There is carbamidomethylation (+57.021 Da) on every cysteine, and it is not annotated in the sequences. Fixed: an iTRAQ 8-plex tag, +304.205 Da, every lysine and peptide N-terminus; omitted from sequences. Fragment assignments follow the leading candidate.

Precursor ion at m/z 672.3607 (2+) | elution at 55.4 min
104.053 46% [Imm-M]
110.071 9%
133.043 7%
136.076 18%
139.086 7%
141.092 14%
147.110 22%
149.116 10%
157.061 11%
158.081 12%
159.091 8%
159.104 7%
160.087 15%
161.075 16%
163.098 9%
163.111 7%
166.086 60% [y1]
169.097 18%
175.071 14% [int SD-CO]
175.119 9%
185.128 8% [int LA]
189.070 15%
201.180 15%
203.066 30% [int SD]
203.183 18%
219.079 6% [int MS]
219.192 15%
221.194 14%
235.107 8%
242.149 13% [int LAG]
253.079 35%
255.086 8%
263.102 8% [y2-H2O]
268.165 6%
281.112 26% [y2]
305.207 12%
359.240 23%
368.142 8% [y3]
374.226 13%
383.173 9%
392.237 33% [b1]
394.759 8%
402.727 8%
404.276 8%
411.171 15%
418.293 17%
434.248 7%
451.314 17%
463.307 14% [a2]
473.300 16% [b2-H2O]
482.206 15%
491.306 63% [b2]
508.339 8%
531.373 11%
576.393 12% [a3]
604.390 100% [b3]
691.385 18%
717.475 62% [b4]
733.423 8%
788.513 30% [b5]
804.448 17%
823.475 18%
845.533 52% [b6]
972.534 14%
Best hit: SVILAGMSDF
Confidence: 99%
Also possible: none found
PTMs: only the fixed ones
Formula: C53[13C]7H98N13[15N]O18S
Precursor error: -3.0 ppm
Backbone bonds with an ion: 9 of 9
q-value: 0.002
Protein: Metalloendopeptidase (C7M84_020532, A0A3R7QAF3)
Protein's organism: Penaeus vannamei
Observed mass: 1342.707 Da
Order not shown by the fragments: none

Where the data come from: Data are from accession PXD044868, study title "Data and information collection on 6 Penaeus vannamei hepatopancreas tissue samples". Sample: Penaeus vannamei. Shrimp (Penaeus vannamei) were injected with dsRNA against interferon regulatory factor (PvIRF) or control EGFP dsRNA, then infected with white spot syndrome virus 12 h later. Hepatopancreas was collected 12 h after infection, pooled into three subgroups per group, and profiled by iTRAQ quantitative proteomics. Sample conditions: material: hepatopancreas; treatment: white spot syndrome virus infection; time: 12 h post infection. Proteolytic enzyme: trypsin. Analysis was carried out on Q Exactive HF.